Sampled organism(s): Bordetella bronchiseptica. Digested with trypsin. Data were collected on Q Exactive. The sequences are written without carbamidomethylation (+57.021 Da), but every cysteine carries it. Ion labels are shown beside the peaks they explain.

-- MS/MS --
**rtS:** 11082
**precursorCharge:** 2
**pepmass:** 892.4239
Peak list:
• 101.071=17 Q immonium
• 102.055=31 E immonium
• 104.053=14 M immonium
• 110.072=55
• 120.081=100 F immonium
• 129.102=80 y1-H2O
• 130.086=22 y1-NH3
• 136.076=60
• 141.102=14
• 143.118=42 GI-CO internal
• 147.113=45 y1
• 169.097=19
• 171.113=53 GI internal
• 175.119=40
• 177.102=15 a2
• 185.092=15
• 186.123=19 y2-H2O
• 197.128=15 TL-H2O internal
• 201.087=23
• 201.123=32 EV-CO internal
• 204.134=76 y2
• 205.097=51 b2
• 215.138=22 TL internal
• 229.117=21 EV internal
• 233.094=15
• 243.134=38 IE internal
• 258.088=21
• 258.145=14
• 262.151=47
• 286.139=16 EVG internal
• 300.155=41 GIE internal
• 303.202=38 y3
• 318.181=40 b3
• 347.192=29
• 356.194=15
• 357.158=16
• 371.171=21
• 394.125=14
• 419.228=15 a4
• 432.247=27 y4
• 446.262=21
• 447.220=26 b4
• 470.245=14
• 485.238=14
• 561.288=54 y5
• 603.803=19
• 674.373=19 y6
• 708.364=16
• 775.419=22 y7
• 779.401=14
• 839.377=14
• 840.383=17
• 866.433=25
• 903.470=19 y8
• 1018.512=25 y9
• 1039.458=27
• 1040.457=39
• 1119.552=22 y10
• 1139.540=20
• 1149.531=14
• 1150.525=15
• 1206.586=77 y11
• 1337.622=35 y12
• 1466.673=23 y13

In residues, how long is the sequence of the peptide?
The peptide is 16 residues long.

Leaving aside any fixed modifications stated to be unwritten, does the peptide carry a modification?
No modifications to list.

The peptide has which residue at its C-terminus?
Lysine (K).

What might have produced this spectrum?
FGIEMSTDQTLEEVGK
Match confidence: confident, 99%